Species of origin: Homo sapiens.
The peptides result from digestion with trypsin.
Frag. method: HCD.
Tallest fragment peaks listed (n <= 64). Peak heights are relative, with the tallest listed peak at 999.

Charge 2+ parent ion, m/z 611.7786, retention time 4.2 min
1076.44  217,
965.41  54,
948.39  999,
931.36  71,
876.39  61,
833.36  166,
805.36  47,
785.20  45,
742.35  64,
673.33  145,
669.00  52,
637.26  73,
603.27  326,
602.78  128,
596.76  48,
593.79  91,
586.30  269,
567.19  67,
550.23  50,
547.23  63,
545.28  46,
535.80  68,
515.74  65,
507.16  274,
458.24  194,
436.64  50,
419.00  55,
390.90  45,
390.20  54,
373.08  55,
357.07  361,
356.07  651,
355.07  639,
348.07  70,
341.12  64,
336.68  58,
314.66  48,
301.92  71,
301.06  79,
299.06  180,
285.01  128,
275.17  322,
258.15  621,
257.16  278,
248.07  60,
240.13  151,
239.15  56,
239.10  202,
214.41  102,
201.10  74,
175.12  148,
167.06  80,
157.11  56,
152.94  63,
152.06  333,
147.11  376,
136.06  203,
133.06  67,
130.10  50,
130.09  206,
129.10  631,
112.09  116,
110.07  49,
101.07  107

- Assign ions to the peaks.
  147.11: y1; 275.17: y2; 390.20: y3; 550.23: y4; 637.26: y5; 458.24: b4; 586.30: b5; 673.33: b6; 833.36: b7; 948.39: b8; 1076.44: b9; 129.10: y1-H2O; 130.09: y1-NH3; 257.16: y2-H2O; 258.15: y2-NH3; 931.36: b8-NH3; 602.78: p-H2O++; 603.27: p-NH3++; 248.07: int(SC[Carbamidomethyl]); 101.07: immonium Q; 112.09: immonium R-NH3

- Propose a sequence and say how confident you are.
  RTAEQSC[Carbamidomethyl]DQK [0.99]

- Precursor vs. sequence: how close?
  We calculate m/z 611.7777, so the error is +1.5 ppm.

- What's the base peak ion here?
  m/z 948.39 corresponds to b8, i.e. the first 8 residues (RTAEQSCD), charge 1+.

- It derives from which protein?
  E3 ubiquitin-protein ligase UHRF1 (UHRF1, Q96T88), residues 491 to 500.